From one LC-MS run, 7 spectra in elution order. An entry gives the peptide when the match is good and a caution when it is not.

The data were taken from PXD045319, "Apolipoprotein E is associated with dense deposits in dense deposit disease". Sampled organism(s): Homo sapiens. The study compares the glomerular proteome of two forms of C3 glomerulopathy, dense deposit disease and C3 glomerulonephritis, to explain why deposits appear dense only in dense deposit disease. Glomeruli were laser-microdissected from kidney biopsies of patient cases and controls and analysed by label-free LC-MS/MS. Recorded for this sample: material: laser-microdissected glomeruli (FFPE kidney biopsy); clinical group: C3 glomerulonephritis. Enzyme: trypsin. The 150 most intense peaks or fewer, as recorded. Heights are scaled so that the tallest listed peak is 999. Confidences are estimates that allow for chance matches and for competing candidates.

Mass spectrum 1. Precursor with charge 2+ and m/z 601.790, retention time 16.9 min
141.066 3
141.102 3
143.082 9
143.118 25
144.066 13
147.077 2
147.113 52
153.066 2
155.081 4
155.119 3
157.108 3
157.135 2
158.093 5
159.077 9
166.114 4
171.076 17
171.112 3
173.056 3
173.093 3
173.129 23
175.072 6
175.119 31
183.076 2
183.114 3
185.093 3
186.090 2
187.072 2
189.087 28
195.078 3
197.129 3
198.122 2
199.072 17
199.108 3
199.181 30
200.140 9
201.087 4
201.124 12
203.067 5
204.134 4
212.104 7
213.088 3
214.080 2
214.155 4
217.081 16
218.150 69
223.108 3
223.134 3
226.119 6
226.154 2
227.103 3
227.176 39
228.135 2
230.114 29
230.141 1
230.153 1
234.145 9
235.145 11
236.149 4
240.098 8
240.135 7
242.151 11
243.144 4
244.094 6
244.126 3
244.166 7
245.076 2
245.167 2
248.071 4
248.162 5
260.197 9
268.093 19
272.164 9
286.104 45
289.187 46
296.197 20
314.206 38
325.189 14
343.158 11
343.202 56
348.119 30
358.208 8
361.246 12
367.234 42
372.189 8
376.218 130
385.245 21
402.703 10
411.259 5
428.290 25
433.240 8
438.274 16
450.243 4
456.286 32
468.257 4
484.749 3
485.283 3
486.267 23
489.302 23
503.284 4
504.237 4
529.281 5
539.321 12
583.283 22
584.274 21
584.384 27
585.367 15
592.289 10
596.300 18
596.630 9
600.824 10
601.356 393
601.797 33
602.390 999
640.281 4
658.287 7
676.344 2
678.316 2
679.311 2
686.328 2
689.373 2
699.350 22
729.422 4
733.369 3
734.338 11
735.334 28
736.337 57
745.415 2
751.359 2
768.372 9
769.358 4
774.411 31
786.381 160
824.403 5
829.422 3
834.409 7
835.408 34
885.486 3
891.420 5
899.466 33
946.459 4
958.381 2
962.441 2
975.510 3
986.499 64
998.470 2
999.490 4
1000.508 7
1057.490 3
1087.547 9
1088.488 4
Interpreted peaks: 147.11: y(1), 234.15: y(2), 539.32: y(4), 699.35: y(5), 786.38: y(6), 899.47: y(7), 986.50: y(8), 1087.55: y(9), 217.08: b(2), 768.37: y(6)-H2O, 769.36: y(6)-NH3, 484.75: y(8)-H2O^2, 199.07: b(2)-H2O, 286.10: b(3)-H2O, 189.09: a(2)
Proposed sequence: DTSISC[Carbamidomethyl]YK[Methyl]SK
Certainty: 85%
Matched intensity: 14%; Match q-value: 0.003

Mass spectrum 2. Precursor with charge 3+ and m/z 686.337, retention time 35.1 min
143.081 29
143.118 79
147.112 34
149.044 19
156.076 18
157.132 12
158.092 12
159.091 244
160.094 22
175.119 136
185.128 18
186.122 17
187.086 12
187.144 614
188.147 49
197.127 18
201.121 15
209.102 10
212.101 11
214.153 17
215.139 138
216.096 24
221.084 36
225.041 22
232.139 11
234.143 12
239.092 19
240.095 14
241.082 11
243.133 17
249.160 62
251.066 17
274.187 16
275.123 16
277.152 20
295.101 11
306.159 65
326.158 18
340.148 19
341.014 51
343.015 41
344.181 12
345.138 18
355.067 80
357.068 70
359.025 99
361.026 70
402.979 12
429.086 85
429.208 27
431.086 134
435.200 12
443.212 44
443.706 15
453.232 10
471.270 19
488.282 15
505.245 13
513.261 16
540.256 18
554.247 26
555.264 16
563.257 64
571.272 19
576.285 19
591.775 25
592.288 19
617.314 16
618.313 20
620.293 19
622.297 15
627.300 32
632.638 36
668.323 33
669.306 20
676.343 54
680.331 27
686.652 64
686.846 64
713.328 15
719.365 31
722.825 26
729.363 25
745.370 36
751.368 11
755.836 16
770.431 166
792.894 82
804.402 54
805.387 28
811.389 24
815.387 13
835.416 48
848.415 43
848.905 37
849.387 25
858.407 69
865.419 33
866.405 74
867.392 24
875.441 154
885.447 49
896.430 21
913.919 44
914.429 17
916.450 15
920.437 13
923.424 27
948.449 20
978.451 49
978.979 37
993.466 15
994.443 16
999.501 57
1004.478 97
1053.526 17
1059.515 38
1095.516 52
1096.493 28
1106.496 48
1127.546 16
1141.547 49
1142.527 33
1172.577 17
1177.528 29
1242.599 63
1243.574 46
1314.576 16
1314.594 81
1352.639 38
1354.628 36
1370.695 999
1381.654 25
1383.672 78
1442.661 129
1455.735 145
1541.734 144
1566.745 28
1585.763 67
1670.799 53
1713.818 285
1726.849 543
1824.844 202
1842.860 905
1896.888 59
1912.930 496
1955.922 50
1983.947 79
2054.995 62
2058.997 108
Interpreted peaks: 175.12: y(1), 306.16: y(2), 435.20: y(3), 563.26: y(4), 676.34: y(5), 804.40: y(6), 875.44: y(7), 1004.48: y(8), 1141.55: y(9), 571.27: y(9)^2, 1242.60: y(10), 1455.74: y(12), 792.89: y(13)^2, 1713.82: y(14), 1842.86: y(15), 1955.92: y(16), 215.14: b(2), 344.18: b(3), 916.45: b(8), 1053.53: b(9), 627.30: b(11)^2, 1381.65: b(12), 158.09: y(1)-NH3, 209.10: y(3)-H2O^2, 858.41: y(7)-NH3, 719.37: y(12)-H2O^2, 848.42: y(14)-H2O^2, 848.91: y(14)-NH3^2, 1824.84: y(15)-H2O, 197.13: b(2)-H2O, 187.14: a(2), 680.33: p-H2O^3, 188.15: a(2)+i
Proposed sequence: TLEEEAK[Methyl]THEAQIQEMR
Certainty: 75%
Alternative assignments: TLEEE[Methyl]AKTHEAQIQEMR 15%
The fragments leave the site open.

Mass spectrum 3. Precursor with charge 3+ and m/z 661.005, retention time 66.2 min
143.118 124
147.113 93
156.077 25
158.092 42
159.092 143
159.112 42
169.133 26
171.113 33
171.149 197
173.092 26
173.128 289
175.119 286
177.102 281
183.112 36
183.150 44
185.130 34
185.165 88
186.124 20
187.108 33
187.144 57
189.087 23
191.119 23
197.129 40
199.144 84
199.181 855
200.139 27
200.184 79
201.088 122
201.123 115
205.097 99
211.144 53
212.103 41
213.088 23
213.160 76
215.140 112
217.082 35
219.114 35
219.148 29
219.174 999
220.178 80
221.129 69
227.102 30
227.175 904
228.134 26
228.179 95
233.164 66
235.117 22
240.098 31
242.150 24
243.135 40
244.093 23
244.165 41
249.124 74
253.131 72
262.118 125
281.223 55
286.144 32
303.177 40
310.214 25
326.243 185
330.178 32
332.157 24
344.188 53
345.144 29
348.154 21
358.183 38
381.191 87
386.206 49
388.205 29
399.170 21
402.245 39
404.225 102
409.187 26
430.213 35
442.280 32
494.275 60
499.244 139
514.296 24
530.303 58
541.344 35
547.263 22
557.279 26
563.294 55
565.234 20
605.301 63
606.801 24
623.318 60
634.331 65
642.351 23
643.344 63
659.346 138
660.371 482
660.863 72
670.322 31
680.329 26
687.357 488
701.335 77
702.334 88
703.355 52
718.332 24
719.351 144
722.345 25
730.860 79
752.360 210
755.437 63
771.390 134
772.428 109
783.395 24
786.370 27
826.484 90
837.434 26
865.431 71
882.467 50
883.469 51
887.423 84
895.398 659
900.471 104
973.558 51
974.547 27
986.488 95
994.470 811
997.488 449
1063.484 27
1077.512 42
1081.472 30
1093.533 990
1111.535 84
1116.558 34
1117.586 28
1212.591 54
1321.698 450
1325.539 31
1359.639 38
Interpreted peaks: 175.12: y(1), 402.25: y(3), 530.30: y(4), 659.35: y(5), 330.18: y(5)^2, 772.43: y(6), 1116.56: y(9), 381.19: b(4), 494.28: b(5), 623.32: b(6), 752.36: b(7), 865.43: b(8), 605.30: b(11)^2, 158.09: y(1)-NH3, 882.47: y(7)-H2O, 883.47: y(7)-NH3, 1063.48: b(10)-H2O
Proposed sequence: HATALEELSEQLEQAK[Formyl]R
Certainty: 30%

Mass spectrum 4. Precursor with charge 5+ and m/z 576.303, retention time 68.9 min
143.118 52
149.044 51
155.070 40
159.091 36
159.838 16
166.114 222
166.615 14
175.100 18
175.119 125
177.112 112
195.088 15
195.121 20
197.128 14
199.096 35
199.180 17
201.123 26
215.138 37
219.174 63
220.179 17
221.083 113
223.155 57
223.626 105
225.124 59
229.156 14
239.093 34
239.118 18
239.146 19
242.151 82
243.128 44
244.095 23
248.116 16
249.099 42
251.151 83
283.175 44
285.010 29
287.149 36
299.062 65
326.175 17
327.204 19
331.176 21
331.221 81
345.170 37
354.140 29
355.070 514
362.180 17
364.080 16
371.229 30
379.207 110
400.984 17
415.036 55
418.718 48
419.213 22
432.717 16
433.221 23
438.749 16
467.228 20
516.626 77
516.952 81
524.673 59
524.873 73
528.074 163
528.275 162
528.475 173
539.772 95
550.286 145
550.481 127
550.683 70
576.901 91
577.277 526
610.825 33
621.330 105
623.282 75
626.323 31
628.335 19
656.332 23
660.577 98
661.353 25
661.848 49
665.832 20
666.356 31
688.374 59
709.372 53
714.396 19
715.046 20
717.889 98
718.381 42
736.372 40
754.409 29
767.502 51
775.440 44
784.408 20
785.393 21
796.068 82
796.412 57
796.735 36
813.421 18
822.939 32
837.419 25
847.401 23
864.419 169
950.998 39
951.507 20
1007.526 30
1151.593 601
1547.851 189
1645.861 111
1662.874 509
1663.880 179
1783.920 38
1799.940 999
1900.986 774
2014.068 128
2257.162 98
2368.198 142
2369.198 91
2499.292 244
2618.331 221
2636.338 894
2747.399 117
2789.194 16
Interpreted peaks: 175.12: y(1), 331.22: y(2), 166.11: y(2)^2, 223.63: y(3)^2, 345.17: y(5)^2, 610.83: y(9)^2, 661.35: y(10)^2, 717.89: y(11)^2, 1547.85: y(12), 516.63: y(12)^3, 1662.87: y(13), 1900.99: y(15), 951.00: y(15)^2, 2014.07: y(16), 1007.53: y(16)^2, 715.05: y(17)^3, 2257.16: y(18), 796.07: y(19)^3, 2499.29: y(20), 2636.34: y(21), 528.07: y(21)^5, 242.15: b(2), 379.21: b(3), 621.33: b(5), 864.42: b(7), 432.72: b(7)^2, 539.77: b(9)^2, 665.83: b(11)^2, 1799.94: b(15), 709.37: y(11)-NH3^2, 1645.86: y(13)-NH3, 822.94: y(13)-H2O^2, 2368.20: y(19)-H2O, 2618.33: y(21)-H2O, 2747.40: y(22)-NH3, 225.12: b(2)-NH3, 362.18: b(3)-NH3, 847.40: b(7)-NH3, 197.13: LT-H2O internal, 215.14: LT internal, 223.16: HL-CO internal, 244.10: EN internal, 251.15: HL internal, 354.14: THD internal, 467.23: LTHD internal, 166.62: y(2)^2+i, 528.28: y(21)^5+i, 528.48: y(21)^5+2i, 951.51: y(15)^2+i, 1663.88: y(13)+i, 2369.20: y(19)-H2O+i
Proposed sequence: LQHLENELTHDIITK[Methyl]FLENEDRR
Certainty: 85%
Matched intensity: 62%; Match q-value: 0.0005

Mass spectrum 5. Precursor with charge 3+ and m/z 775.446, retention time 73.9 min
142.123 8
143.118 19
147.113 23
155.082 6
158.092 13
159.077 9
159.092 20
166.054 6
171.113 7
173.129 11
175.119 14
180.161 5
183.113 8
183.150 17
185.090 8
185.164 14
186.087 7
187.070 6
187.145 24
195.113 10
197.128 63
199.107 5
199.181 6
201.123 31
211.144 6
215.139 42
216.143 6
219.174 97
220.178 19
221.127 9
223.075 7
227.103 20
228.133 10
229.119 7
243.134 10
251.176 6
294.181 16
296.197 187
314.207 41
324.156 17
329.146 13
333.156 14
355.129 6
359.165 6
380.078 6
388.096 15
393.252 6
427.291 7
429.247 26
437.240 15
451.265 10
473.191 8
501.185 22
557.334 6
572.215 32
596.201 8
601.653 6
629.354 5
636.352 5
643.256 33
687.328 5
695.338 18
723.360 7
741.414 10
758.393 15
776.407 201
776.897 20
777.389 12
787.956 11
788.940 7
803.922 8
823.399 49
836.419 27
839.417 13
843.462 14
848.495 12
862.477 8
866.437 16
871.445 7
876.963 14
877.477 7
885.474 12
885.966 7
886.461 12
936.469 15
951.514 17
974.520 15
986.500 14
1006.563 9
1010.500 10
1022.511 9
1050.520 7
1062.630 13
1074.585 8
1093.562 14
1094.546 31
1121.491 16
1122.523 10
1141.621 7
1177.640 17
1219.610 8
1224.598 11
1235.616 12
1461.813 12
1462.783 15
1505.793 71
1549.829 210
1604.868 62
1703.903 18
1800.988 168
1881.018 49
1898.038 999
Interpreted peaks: 147.11: y(1), 294.18: y(2), 393.25: y(3), 197.13: y(3)^2, 848.50: y(7), 1062.63: y(9), 1461.81: y(13), 787.96: y(14)^2, 1800.99: y(16), 1898.04: y(17), 215.14: b(2), 314.21: b(3), 427.29: b(4), 843.46: y(15)-H2O^2, 1881.02: y(17)-NH3, 296.20: b(3)-H2O, 187.15: a(2), 143.12: LG-CO internal, 158.09: GQ-CO internal, 159.08: TG internal, 171.11: LG internal, 173.13: TV-CO internal, 183.11: TV-H2O internal, 183.15: LP-CO internal, 186.09: GQ internal, 195.11: PP internal, 199.11: PE-CO internal, 201.12: TV internal, 211.14: LP internal, 227.10: PE internal, 228.13: NL internal, 229.12: LD internal, 243.13: EL internal, 324.16: PPE internal, 429.25: TGQK[Methyl] internal, 437.24: LPPE internal, 216.14: b(2)+i
Proposed sequence: LTVLPPELGNLDLTGQK[Methyl]QVFK
Certainty: 70%

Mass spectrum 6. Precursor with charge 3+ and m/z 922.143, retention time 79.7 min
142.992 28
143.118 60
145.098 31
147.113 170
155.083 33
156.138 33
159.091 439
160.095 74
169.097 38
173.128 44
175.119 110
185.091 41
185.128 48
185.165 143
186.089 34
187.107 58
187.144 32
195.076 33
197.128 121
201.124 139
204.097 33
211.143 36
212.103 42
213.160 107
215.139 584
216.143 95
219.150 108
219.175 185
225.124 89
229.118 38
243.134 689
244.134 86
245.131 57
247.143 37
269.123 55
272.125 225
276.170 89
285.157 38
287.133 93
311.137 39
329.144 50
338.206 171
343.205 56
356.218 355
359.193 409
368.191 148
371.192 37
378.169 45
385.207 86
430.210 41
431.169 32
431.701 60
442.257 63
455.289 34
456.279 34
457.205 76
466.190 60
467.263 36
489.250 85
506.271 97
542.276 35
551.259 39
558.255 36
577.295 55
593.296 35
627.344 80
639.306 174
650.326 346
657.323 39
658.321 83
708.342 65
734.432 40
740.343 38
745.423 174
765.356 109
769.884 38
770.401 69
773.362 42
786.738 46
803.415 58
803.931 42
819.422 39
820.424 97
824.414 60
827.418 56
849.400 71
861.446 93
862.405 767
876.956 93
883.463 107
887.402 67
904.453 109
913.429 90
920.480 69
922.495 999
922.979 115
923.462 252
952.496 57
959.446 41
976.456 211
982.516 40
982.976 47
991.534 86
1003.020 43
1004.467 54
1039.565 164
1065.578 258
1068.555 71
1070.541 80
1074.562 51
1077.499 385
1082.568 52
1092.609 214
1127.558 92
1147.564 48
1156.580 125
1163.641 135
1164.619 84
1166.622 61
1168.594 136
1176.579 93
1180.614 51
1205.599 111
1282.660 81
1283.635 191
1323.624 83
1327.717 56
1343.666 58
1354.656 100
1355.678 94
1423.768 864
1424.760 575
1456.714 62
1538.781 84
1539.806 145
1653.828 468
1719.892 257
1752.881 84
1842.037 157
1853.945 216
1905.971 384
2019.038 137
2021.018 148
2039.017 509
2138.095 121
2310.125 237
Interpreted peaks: none made
Proposed sequence: no confident match

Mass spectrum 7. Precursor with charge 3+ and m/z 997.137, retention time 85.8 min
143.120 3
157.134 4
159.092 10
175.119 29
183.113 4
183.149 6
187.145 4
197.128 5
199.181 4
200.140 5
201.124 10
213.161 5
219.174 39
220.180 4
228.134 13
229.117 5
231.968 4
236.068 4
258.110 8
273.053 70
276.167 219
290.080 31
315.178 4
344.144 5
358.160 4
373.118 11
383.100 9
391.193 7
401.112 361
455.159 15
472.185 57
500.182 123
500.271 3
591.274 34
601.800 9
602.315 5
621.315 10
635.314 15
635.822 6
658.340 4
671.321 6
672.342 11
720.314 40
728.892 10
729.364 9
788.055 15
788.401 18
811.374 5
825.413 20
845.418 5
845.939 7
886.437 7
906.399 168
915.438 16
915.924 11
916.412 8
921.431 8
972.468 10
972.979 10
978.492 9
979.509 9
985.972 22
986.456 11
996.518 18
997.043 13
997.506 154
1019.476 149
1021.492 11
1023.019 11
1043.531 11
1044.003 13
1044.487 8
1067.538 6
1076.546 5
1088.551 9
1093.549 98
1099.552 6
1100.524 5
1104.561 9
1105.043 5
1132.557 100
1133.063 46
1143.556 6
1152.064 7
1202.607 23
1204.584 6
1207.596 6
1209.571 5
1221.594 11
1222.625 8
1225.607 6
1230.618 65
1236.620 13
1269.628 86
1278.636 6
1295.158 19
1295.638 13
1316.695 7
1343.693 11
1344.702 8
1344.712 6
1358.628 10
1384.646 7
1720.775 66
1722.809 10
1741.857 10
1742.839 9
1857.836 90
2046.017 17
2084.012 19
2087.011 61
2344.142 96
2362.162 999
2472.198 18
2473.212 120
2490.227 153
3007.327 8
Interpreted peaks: 175.12: y(1), 276.17: y(2), 391.19: y(3), 591.27: y(5), 720.31: y(6), 906.40: y(7), 1019.48: y(8), 1132.56: y(9), 1269.63: y(10), 635.31: y(10)^2, 1384.65: y(11), 1741.86: y(14), 1023.02: y(16)^2, 1104.56: y(17)^2, 2362.16: y(19), 2490.23: y(20), 1295.16: y(21)^2, 273.05: b(2), 401.11: b(3), 500.18: b(4), 1720.78: b(14), 1857.84: b(15), 985.97: b(16)^2, 2084.01: b(17), 2344.14: y(19)-H2O, 2472.20: y(20)-H2O, 2473.21: y(20)-NH3, 1236.62: y(20)-H2O^2, 383.10: b(3)-H2O, 373.12: a(3), 472.19: a(4), 200.14: QV-CO internal, 201.12: LD-CO internal, 228.13: QV internal, 229.12: LD internal, 258.11: EQ internal, 621.32: PGYFR internal, 159.09: imm(W)
Proposed sequence: C[Pyro-carbamidomethyl]EQVQPGYFRPFLDHLIWEAEDTR
Certainty: 75%